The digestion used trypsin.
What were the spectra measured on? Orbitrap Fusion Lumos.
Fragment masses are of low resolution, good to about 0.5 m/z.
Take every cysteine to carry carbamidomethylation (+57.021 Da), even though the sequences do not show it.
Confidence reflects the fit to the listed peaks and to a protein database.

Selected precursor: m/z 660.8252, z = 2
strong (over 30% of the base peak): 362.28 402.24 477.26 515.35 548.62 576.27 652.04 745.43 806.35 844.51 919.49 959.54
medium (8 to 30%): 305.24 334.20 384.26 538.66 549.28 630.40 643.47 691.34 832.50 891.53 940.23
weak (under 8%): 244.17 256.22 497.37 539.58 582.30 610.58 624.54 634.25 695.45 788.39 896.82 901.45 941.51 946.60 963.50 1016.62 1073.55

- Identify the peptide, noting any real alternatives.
  [Gln->pyro-Glu]-QLHDVDDLPGTK (prob. 99%)

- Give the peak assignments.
  y3 at 305.24 | a3 at 334.20 | b3 at 362.28 | y4-H2O at 384.26 | y4 at 402.24 | b4 at 477.26 | y5-H2O at 497.37 | y5 at 515.35 | b5 at 576.27 | y6 at 630.40 | prec-H2O++ at 652.04 | b6 at 691.34 | y7 at 745.43 | b7-H2O at 788.39 | b7 at 806.35 | y8 at 844.51 | a8 at 891.53 | b8-H2O at 901.45 | b8 at 919.49 | y9-H2O at 941.51 | y9 at 959.54 | b9 at 1016.62 | b10 at 1073.55

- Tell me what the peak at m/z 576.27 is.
  m/z 576.27 is identified as b5, representing the first 5 residues (QLHDV), charge 1+.

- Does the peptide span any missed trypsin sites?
  No missed sites.